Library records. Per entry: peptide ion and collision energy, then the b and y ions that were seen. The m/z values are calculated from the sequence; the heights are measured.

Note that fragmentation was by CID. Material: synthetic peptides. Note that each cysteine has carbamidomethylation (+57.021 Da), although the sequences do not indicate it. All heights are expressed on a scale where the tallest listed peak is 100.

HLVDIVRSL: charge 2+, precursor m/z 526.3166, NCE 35
219.134(1) "y2"
233.126(1) "b4^2+"
237.655(1) "y4^2+"
251.150(53) "b2"
294.197(1) "y5^2+"
339.203(1) "b6^2+"
350.219(10) "b3"
375.235(4) "y3"
401.245(1) "y7^2+"
417.253(10) "b7^2+"
457.787(1) "y8^2+"
460.769(23) "b8^2+"
465.246(12) "b4"
474.303(9) "y4"
578.330(5) "b5"
587.388(19) "y5"
677.398(4) "b6"
702.414(33) "y6"
801.483(100) "y7"
833.499(1) "b7"
914.567(17) "y8"
920.531(5) "b8"

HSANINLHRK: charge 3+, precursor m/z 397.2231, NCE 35
147.113(4) "y1"
148.571(1) "b3^2+"
152.111(1) "y2^2+"
220.640(10) "y3^2+"
225.098(10) "b2"
262.135(3) "b5^2+"
277.182(13) "y4^2+"
296.135(3) "b3"
303.214(8) "y2"
319.156(32) "b6^2+"
334.204(9) "y5^2+"
375.698(23) "b7^2+"
390.746(18) "y6^2+"
410.178(24) "b4"
440.273(35) "y3"
444.228(3) "b8^2+"
447.767(6) "y7^2+"
483.286(17) "y8^2+"
522.278(32) "b9^2+"
523.262(22) "b5"
526.802(100) "y9^2+"
553.357(22) "y4"
637.305(18) "b6"
667.400(8) "y5"
750.389(4) "b7"
780.484(1) "y6"
894.527(1) "y7"

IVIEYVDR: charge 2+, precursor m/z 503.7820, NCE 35
175.119(2) "y1"
213.160(30) "b2"
290.146(4) "y2"
326.244(7) "b3"
341.164(1) "y5^2+"
389.214(9) "y3"
397.706(20) "y6^2+"
447.240(1) "y7^2+"
455.286(10) "b4"
552.278(21) "y4"
618.350(4) "b5"
681.320(25) "y5"
717.418(3) "b6"
794.404(100) "y6"
832.445(3) "b7"
893.473(3) "y7"

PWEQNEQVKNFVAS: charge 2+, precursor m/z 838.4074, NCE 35
276.155(1) "y3"
284.139(11) "b2"
413.182(16) "b3"
423.224(1) "y4"
511.269(1) "y9^2+"
537.267(2) "y5"
541.241(19) "b4"
568.291(1) "y10^2+"
570.278(2) "b9^2+"
627.299(10) "b10^2+"
655.283(12) "b5"
665.362(38) "y6"
700.833(36) "b11^2+"
750.367(43) "b12^2+"
764.430(14) "y7"
784.326(29) "b6"
785.886(30) "b13^2+"
789.881(2) "y13^2+"
892.489(8) "y8"
912.385(27) "b7"
1011.453(100) "b8"
1021.531(6) "y9"
1135.574(10) "y10"
1139.548(16) "b9"
1253.591(5) "b10"
1263.633(6) "y11"
1392.675(12) "y12"
1400.659(7) "b11"
1499.728(2) "b12"
1570.765(1) "b13"
1578.755(1) "y13"

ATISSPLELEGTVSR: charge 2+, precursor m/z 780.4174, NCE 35
262.151(4) "y2"
286.176(1) "b3"
361.219(4) "y3"
373.208(4) "b4"
381.211(1) "y7^2+"
445.733(1) "y8^2+"
460.240(5) "b5"
462.267(4) "y4"
502.275(1) "y9^2+"
519.289(24) "y5"
550.801(10) "y10^2+"
557.293(1) "b6"
594.317(7) "y11^2+"
637.833(6) "y12^2+"
648.331(17) "y6"
670.377(1) "b7"
694.375(23) "y13^2+"
761.415(17) "y7"
799.420(2) "b8"
890.458(11) "y8"
912.504(3) "b9"
1003.542(3) "y9"
1041.546(6) "b10"
1098.568(2) "b11"
1100.595(100) "y10"
1187.627(23) "y11"
1199.615(2) "b12"
1274.659(21) "y12"
1298.684(2) "b13"
1385.716(1) "b14"
1387.743(2) "y13"
1488.790(1) "y14"

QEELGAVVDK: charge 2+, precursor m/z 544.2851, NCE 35
258.108(6) "b2"
262.140(14) "y2"
266.160(1) "y5^2+"
294.671(1) "y6^2+"
351.213(11) "y7^2+"
361.208(33) "y3"
387.151(3) "b3"
415.735(5) "y8^2+"
460.277(100) "y4"
480.256(2) "y9^2+"
500.235(7) "b4"
531.314(12) "y5"
557.257(1) "b5"
588.335(97) "y6"
628.294(47) "b6"
701.419(18) "y7"
727.362(3) "b7"
826.430(2) "b8"
830.462(14) "y8"
941.457(4) "b9"
959.504(1) "y9"